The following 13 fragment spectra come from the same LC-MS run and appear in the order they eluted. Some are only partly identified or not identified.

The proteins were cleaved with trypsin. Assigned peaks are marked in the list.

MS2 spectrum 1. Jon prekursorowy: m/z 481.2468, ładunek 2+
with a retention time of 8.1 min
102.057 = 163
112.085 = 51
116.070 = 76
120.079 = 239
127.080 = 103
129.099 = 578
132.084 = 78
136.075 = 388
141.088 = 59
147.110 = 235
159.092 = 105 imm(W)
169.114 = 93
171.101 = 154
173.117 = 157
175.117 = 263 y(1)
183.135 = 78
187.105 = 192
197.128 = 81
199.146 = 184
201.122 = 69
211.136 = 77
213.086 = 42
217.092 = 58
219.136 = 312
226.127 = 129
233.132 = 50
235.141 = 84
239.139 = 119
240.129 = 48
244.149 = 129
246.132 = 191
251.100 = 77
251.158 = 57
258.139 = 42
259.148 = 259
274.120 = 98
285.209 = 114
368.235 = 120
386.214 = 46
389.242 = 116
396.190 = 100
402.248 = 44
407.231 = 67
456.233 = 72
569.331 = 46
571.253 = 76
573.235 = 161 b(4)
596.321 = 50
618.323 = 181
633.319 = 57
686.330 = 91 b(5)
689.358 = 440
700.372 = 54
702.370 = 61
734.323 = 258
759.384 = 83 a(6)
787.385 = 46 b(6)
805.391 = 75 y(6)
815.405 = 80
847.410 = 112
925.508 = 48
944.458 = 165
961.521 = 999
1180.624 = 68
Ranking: {"RDWDITR": "uncertain, 45%"}

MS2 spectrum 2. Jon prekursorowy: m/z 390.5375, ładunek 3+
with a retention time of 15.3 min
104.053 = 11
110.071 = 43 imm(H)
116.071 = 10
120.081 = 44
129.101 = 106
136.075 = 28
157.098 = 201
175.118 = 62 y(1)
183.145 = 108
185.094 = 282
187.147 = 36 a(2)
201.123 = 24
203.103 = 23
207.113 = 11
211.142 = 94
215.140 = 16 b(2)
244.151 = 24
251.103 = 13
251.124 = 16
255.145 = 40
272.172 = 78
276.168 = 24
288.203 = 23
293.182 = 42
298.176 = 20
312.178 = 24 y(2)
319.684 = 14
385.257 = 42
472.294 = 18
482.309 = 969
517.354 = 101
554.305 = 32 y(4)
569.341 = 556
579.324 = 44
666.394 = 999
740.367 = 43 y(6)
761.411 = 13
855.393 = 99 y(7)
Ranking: {"ITVDDALEHR selected as M+1": "probable, 90%"}
Theoretical neutral mass: 1167.5884 Da; Bonds covered: 6 of 9

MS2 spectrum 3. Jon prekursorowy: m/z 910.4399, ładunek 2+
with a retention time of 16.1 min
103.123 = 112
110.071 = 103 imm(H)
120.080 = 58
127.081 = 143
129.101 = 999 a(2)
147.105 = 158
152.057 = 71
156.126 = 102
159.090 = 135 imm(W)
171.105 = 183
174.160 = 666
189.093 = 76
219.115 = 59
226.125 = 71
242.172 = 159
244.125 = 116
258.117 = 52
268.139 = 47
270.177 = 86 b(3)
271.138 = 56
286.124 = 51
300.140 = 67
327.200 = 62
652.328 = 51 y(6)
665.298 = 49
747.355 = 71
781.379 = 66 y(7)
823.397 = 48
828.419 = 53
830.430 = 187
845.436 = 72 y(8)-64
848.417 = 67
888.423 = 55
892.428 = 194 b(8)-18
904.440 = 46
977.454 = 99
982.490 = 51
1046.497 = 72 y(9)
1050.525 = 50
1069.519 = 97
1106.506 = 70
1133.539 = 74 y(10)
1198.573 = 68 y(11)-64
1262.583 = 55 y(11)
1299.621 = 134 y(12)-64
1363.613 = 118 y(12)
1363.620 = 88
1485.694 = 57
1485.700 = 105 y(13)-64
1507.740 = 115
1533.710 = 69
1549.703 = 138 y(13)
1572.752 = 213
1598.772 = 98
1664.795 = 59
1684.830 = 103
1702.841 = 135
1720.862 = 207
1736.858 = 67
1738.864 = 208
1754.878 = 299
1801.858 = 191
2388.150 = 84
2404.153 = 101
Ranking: {"GVIWTESHQESSM(ox)LAK selected as M+1": "probable, 90%"}
Theoretical neutral mass: 1817.8618 Da; Bonds covered: 7 of 15

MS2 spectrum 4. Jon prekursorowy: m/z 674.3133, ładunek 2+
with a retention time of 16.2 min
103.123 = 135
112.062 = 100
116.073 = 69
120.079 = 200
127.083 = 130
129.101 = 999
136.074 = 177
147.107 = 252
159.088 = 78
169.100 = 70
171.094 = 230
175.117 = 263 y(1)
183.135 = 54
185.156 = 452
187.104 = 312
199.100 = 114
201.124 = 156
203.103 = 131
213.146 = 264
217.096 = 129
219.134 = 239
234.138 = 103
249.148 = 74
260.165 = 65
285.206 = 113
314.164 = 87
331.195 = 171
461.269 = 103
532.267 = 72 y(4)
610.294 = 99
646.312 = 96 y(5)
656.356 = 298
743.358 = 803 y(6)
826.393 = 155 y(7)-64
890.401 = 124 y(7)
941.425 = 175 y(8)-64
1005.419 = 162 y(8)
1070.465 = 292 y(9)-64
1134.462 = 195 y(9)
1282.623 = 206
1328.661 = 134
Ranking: {"VLEDM(ox)PNWNGR selected as M+1": "secure, 99%"}
Theoretical neutral mass: 1345.6085 Da; Bonds covered: 7 of 10

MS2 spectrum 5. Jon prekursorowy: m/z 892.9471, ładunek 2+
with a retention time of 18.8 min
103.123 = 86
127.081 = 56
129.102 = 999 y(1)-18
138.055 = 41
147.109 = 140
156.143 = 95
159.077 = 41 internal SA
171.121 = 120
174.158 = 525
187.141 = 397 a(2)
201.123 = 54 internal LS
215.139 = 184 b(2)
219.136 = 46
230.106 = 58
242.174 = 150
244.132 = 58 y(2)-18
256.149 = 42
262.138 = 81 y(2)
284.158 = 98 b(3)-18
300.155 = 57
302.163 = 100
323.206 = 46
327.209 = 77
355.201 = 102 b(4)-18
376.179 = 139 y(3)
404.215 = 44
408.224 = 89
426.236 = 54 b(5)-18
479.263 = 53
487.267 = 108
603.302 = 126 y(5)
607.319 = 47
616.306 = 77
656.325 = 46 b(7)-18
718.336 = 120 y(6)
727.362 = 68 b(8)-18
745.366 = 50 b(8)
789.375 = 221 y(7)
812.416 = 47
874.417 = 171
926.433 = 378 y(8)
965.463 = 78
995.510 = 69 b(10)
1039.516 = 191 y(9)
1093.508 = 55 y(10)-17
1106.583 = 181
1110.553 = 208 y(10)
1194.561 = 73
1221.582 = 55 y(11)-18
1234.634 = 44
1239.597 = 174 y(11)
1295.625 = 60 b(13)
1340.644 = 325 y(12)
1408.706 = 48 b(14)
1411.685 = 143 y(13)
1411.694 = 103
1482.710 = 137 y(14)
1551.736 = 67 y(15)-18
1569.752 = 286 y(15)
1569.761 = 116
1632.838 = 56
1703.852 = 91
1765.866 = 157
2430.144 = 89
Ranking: {"TLSAATEALHADNINDK selected as M+1": "secure, 99%"}
Theoretical neutral mass: 1782.8748 Da; Bonds covered: 14 of 16

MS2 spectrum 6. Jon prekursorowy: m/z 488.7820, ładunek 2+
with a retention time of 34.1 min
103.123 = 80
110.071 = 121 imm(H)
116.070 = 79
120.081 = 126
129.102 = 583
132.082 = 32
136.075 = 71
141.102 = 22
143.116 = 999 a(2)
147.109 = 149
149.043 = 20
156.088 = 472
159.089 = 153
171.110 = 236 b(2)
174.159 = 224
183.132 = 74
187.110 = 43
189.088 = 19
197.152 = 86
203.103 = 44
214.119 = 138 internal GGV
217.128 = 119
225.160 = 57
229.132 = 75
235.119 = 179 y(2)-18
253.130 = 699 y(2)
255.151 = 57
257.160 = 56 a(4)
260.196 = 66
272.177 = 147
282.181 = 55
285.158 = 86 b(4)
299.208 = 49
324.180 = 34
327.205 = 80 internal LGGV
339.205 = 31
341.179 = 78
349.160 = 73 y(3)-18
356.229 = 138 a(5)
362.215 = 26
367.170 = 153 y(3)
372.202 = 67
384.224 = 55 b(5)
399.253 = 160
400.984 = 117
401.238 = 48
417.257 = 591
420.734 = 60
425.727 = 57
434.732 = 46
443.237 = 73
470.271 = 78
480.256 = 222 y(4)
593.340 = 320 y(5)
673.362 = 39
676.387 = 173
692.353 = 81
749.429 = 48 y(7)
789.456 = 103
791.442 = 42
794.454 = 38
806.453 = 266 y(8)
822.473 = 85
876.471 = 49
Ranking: {"GLGGVLINPH": "secure, 99%"}
Theoretical neutral mass: 975.5502 Da; Bonds covered: 7 of 9

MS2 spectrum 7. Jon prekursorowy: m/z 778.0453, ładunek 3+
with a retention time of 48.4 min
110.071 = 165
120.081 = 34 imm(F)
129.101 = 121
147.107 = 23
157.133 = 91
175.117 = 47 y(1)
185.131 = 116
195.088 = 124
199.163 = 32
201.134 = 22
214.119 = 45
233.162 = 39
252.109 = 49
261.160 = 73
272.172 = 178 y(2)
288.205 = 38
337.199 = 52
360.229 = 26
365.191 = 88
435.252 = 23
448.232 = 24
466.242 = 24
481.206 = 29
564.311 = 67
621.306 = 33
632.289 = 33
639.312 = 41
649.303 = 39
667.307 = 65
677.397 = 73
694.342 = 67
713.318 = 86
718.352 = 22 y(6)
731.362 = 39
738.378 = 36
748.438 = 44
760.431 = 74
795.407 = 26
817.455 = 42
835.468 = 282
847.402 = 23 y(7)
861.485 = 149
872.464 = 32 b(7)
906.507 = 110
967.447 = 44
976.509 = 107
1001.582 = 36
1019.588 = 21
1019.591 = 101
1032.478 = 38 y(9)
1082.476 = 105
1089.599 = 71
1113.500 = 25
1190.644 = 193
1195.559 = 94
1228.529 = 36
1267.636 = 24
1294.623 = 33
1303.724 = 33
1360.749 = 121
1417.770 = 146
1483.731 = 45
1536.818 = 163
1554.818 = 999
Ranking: {"ILQFQQNPQAMGQEMLSDPR selected as M+1": "uncertain, 60%"}

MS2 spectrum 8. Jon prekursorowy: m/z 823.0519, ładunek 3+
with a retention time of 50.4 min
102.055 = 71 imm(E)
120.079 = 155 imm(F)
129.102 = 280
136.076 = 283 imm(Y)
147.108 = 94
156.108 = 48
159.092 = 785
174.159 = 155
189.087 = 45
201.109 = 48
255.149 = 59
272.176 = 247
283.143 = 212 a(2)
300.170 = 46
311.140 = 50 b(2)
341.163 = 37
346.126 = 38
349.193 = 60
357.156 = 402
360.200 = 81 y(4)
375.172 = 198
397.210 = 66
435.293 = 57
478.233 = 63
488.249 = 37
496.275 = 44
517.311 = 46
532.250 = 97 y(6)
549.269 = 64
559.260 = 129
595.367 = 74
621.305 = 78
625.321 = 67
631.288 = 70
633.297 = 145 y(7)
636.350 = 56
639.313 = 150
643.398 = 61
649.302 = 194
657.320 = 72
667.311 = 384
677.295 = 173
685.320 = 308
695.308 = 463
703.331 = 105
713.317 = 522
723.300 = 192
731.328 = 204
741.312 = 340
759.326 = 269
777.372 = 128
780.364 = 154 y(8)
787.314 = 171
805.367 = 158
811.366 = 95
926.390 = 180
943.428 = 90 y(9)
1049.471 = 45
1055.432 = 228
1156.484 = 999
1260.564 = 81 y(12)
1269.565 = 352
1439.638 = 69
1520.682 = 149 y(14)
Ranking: {"YFETYLKPYPGYYFTGDGAGR selected as M+2": "probable, 90%"}
Theoretical neutral mass: 2464.1376 Da; Bonds covered: 8 of 20

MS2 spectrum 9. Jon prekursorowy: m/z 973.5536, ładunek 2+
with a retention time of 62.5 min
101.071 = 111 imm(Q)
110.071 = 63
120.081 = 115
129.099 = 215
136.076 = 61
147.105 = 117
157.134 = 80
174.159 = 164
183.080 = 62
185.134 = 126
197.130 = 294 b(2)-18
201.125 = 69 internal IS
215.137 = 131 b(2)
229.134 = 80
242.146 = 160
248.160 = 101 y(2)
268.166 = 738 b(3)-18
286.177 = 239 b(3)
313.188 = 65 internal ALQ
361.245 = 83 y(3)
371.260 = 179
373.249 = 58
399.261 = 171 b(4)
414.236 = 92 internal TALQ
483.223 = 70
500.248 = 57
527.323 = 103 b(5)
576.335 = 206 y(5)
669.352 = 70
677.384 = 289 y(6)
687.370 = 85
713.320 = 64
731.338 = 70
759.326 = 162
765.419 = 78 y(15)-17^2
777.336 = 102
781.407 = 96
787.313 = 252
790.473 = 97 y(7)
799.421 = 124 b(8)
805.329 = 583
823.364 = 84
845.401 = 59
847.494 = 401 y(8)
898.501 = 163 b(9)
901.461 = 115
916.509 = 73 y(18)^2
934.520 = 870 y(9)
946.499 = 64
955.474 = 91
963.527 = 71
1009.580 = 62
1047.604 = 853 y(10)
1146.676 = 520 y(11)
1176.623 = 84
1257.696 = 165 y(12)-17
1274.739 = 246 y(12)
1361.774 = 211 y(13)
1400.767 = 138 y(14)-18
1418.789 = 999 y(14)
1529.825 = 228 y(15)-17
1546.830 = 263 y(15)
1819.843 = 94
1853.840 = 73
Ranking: {"LTALQGSQVISGLTSQLTK selected as M+1": "secure, 99%"}
Theoretical neutral mass: 1944.0892 Da; Bonds covered: 16 of 18

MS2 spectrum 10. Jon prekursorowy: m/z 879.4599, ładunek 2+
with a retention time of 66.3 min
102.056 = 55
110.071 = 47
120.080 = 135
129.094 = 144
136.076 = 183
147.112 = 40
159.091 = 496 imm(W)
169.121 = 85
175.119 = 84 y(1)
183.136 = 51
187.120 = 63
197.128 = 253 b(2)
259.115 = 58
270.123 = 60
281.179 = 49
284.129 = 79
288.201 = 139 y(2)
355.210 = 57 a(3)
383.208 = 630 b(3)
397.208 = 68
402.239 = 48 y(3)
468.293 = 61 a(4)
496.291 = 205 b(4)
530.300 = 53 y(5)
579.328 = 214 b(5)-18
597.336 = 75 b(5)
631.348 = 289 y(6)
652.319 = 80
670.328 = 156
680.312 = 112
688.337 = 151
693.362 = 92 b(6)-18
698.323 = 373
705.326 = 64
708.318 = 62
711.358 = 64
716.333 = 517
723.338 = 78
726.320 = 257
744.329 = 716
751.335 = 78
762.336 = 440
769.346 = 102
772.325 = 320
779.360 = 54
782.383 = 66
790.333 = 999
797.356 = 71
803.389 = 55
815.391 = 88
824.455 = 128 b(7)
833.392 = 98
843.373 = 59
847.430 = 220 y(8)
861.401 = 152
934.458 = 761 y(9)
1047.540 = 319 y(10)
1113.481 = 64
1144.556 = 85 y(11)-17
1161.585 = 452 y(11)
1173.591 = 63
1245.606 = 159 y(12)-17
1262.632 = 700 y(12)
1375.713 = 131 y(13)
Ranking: {"(+26)-LGWLTNLSTDTGANLR": "probable, 85%"}
Theoretical neutral mass: 1756.9108 Da; Bonds covered: 12 of 15

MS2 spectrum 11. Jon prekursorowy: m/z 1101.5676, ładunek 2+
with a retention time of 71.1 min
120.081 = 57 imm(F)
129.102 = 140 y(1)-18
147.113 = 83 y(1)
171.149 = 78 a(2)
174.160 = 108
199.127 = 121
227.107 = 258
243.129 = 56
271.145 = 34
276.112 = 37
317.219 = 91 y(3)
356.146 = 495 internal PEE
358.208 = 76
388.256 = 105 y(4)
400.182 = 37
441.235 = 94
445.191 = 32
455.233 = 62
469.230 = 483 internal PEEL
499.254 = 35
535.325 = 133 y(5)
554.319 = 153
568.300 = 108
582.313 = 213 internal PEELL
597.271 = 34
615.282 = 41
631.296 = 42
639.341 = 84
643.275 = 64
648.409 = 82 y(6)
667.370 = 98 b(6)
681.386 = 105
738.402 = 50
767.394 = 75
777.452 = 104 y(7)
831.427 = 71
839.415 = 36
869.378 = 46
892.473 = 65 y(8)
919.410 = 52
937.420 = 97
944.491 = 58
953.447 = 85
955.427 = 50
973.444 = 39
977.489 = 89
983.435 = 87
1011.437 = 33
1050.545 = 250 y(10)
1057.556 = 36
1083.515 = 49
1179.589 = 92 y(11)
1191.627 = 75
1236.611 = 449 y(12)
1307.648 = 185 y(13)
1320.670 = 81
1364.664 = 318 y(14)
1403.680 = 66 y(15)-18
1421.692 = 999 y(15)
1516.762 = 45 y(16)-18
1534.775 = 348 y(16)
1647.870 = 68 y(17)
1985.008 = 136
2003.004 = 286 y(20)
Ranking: {"VVPEELLGGAGEGTDELFAGLK selected as M+1": "secure, 99%"}
Theoretical neutral mass: 2200.1263 Da; Bonds covered: 16 of 21

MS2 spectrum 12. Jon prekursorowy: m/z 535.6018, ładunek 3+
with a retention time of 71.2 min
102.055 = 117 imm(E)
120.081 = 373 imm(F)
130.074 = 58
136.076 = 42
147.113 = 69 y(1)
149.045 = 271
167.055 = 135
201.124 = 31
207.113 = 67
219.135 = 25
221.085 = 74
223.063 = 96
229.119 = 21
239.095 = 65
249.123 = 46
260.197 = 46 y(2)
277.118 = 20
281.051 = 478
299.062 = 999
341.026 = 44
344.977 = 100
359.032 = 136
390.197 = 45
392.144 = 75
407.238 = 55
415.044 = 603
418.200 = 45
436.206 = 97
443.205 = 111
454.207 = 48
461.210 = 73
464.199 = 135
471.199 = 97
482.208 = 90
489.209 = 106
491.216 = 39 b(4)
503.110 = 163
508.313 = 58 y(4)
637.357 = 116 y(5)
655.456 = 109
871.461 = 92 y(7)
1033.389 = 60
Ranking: {"VFEDLESFETFIK selected as M+1": "probable, 85%"}
Theoretical neutral mass: 1602.7817 Da; Bonds covered: 6 of 12

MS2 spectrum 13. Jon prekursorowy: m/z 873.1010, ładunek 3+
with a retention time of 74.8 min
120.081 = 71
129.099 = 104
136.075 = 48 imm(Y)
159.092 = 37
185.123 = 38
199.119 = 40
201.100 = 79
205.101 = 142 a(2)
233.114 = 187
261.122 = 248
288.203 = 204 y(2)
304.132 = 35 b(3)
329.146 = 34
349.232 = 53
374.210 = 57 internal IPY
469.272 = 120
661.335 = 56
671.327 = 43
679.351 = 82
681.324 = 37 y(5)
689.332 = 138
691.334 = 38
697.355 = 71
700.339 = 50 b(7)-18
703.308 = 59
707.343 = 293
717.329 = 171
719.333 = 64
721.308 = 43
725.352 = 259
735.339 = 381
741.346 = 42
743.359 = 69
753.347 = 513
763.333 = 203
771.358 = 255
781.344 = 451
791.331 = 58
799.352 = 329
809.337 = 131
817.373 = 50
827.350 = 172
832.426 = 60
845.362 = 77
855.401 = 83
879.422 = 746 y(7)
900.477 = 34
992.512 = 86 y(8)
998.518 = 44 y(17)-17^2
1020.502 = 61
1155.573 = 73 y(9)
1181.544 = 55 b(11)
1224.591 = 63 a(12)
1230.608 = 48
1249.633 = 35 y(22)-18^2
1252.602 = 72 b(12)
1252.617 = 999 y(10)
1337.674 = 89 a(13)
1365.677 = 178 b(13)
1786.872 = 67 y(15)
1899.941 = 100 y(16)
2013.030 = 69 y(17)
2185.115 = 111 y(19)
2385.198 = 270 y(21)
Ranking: {"TMAETALIAEQAIPYIPTYDDLR + a sodium ion in place of a proton (+21.982 Da) (site open)": "probable, 90%"}